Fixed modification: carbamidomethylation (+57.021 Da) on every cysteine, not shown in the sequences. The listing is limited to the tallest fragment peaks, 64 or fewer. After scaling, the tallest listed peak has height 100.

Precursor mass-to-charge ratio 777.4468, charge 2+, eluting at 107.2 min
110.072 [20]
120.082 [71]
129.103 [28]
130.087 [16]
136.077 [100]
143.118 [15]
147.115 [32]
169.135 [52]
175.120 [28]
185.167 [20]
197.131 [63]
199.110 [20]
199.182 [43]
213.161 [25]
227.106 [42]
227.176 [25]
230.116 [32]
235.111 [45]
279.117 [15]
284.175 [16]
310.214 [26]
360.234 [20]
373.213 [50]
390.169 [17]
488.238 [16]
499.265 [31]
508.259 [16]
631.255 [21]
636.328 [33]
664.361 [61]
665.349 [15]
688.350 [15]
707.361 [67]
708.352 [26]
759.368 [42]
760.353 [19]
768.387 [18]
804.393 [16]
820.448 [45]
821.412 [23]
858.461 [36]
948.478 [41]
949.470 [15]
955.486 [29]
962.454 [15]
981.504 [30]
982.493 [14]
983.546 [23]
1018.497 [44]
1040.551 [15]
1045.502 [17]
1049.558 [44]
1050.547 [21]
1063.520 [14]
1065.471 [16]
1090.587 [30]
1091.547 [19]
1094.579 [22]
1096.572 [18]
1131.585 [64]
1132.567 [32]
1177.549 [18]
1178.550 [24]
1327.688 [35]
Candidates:
1. ILPVLCGLTVDPEK, 0.99
Molecular formula: C70H120N16O21S
Mass error: +16.5 ppm
Explained intensity: 26%
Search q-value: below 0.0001
Source protein: N-terminal kinase-like protein (SCYL1, Q96KG9)
Residues: 507-520
Taxon: Homo sapiens
Neutral mass: 1552.879 Da
Stretches of unproven order: P3-V4, G7-L8, T9-V10, P12-E13
Ions assigned:
y1-H2O: 129.103
y1-NH3: 130.087
y1: 147.115
a2: 199.182
b2: 227.176
internal LPV: 310.214
y3: 373.213
y4: 488.238
y12++: 664.361
y6: 688.350
y8: 858.461
y9: 1018.497
y10: 1131.585
y12: 1327.688

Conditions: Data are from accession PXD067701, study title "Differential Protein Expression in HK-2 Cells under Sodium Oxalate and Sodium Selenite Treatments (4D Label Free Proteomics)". Origin (species): Homo sapiens. Recorded for this sample: strain: HK-2; material: cells; treatment: sodium oxalate. Digested with trypsin. Acquisition details: instrument Q Exactive, fragmentation HCD.